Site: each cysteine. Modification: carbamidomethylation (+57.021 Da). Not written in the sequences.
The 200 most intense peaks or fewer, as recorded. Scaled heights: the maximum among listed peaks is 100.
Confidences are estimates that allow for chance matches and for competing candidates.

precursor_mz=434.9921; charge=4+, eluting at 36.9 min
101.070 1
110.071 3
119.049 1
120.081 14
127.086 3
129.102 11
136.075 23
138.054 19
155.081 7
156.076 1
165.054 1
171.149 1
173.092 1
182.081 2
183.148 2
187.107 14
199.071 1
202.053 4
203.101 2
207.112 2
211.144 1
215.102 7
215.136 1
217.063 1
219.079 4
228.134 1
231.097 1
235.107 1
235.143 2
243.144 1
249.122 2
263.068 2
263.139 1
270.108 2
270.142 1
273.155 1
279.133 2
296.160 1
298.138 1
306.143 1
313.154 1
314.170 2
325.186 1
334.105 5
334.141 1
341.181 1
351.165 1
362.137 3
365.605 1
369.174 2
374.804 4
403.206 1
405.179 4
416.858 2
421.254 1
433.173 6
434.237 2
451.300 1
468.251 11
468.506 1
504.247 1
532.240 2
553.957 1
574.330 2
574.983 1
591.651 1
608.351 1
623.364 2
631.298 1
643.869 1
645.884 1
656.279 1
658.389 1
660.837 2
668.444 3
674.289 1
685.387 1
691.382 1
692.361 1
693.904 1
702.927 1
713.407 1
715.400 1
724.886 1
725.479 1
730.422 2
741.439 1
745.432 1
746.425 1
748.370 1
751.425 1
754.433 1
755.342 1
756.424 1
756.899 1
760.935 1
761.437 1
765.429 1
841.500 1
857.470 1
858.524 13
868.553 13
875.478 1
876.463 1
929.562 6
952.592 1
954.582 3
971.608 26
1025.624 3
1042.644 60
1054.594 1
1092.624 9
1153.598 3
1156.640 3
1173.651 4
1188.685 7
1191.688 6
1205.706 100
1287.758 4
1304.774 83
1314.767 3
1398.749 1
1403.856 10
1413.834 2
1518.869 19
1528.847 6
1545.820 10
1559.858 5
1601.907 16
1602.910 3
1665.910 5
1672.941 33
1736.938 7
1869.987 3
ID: AM(ox)DVVYALKRQGRTL
Confidence: very high, 99%
Chemical formula: C75H129N23O22S
Theoretical neutral mass: 1735.9403 Da
Error: -0.6 ppm
Intensity explained: 64%
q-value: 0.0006
Measured neutral mass: 1735.939 Da
Fragment ions: 101.070 is imm(Q), 136.075 is imm(Y), 155.081 is b2-CH4SO, 187.107 is int(DV-CO), 207.112 is int(YA-CO), 215.102 is int(DV), 215.136 is y2-H2O, 219.079 is b2, 235.107 is int(YA), 235.143 is int(VY-CO), 263.068 is int(M(ox)D), 263.139 is int(VY), 270.108 is b3-CH4SO, 314.170 is int(DVV), 334.105 is b3, 362.137 is int(M(ox)DV), 369.174 is b4-CH4SO, 405.179 is a4, 421.254 is y7-NH3^2+, 433.173 is b4, 504.247 is a5, 532.240 is b5, 574.330 is y5, 713.407 is y6-NH3, 751.425 is y13-NH3^2+, 841.500 is y7-NH3, 858.524 is y7, 954.582 is y8-NH3, 971.608 is y8, 1025.624 is y9-NH3, 1042.644 is y9, 1188.685 is y10-NH3, 1205.706 is y10, 1287.758 is y11-NH3, 1304.774 is y11, 1518.869 is y13, 1601.907 is y14-CH4SO, 1602.910 is y14-CH4SO isotope, 1665.910 is y14, 1736.938 is p

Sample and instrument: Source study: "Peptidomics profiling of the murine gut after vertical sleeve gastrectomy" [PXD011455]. organism=Mus musculus. Conditions of this sample: extract: 80% acetonitrile supernatant, HLB solid phase extraction, reduced and alkylated peptides. The peptides were not produced by a protease digestion step. MS instrument: Q Exactive.